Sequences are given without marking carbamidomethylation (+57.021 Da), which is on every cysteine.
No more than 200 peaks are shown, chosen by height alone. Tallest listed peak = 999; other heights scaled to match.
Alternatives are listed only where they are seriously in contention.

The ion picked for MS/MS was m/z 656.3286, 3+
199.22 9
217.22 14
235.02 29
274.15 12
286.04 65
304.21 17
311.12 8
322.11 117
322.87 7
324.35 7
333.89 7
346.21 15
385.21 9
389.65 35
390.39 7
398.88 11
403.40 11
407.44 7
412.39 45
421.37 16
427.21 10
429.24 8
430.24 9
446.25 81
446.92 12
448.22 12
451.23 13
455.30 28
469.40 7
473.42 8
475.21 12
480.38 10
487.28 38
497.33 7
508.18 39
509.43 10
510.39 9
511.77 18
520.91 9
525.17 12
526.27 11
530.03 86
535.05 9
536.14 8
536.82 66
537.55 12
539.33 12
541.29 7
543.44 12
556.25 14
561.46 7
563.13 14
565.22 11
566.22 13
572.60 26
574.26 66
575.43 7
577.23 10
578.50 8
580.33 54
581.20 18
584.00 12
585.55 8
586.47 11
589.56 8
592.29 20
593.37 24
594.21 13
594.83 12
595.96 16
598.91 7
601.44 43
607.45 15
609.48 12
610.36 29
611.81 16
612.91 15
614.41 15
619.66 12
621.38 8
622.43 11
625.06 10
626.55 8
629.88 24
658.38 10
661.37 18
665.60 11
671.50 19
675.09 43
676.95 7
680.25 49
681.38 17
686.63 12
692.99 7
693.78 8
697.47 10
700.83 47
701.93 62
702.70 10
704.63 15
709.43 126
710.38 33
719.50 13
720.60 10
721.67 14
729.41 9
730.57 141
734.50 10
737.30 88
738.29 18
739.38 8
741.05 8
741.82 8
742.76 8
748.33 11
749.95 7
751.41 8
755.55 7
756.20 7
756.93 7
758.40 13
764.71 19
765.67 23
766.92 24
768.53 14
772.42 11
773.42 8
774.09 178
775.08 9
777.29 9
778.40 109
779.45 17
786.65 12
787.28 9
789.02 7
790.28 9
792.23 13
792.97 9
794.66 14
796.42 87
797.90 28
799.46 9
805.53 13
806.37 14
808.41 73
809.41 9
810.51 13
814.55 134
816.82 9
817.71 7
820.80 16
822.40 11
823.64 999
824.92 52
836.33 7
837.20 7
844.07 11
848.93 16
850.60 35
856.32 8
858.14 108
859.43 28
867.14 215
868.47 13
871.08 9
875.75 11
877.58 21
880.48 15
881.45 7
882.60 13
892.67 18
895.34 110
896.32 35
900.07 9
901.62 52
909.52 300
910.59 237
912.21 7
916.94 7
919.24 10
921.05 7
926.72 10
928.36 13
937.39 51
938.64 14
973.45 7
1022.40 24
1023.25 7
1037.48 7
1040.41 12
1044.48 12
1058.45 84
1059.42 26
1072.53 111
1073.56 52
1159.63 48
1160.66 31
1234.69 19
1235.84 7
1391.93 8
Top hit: (ac)-AAARPTVSIYSKDGSVSSE (very high)
Elemental formula: C83H135N23O32
Theoretical neutral mass: 1965.9643 Da
Matched intensity: 60%
Stretches of unproven order: A1-T6, S18-E19
Peak identities:
235.02 → y2
322.11 → y3
508.18 → y5
680.25 → y7
808.41 → y8
895.34 → y9
1058.45 → y10
530.03 → y10²⁺
629.88 → y12²⁺
610.36 → b6
709.43 → b7
796.42 → b8
909.52 → b9
455.30 → b9²⁺
1072.53 → b10
536.82 → b10²⁺
1159.63 → b11
580.33 → b11²⁺
701.93 → b13²⁺
730.57 → b14²⁺
774.09 → b15²⁺
823.64 → b16²⁺
867.14 → b17²⁺
592.29 → b6-H2O
593.37 → b6-NH3
446.25 → b9-H2O²⁺
814.55 → b16-H2O²⁺
858.14 → b17-H2O²⁺
901.62 → b18-H2O²⁺
778.40 → y15²⁺ or b8-H2O
681.38 → y7 M+1
710.38 → b7 M+1
809.41 → y8 M+1
896.32 → y9 M+1
1059.42 → y10 M+1
1073.56 → b10 M+1
1160.66 → b11 M+1

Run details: The material is from Schizosaccharomyces pombe OY26. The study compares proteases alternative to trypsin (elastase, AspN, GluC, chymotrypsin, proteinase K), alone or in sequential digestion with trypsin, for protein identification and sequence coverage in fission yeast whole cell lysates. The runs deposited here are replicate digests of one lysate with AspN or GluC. The sample: strain: oy26; material: whole cell lysate; extract: in-gel digest with GluC. The sample was digested using Glu-C. The fragmentation method was CID, and the measurements were made on LTQ Orbitrap Elite. Expect fragment mass errors of up to 0.5 m/z.